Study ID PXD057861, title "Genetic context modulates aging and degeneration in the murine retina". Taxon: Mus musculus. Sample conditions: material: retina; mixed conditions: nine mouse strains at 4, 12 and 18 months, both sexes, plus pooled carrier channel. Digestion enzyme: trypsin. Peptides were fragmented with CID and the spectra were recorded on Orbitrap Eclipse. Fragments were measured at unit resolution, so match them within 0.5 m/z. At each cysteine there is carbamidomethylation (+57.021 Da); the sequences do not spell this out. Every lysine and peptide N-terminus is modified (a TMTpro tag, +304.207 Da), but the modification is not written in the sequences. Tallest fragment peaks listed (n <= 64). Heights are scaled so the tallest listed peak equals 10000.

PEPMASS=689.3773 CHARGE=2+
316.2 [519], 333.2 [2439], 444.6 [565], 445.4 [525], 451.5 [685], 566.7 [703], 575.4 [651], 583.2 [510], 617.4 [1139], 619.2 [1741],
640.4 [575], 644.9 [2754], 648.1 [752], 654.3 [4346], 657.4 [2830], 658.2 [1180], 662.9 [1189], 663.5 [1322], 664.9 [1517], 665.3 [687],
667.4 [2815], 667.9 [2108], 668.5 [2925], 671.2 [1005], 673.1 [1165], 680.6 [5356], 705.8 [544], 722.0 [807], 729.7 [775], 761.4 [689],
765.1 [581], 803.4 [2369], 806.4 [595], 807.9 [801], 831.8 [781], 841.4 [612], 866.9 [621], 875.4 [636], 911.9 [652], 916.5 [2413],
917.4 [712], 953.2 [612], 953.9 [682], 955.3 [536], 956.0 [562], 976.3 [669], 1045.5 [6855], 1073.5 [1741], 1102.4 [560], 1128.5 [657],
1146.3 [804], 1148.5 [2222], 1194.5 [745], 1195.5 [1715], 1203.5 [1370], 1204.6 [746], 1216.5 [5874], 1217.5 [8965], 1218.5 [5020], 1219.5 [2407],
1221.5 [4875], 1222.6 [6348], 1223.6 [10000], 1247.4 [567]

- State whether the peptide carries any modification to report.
  No.

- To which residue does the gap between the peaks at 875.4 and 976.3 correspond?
  The residue mass of threonine (T) is 101.0, which matches the gap of 100.9.

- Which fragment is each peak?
  316.2 y3-NH3, 333.2 y3, 575.4 y5, 617.4 b3, 680.6 precursor-H2O²⁺, 761.4 y6, 803.4 b4, 875.4 y7, 916.5 b5, 917.4 b5 M+1, 976.3 y8, 1045.5 b6

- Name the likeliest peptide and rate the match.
  PTNWIEGTR
Confidence: 99%
Could also be: none found

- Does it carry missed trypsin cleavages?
  None.

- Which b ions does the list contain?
  b3, b4, b5 and b6.

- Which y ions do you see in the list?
  y3, y5, y6, y7 and y8.

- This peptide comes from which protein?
  Nectin-1 (Nectin1, Q9JKF6), residues 146 to 154.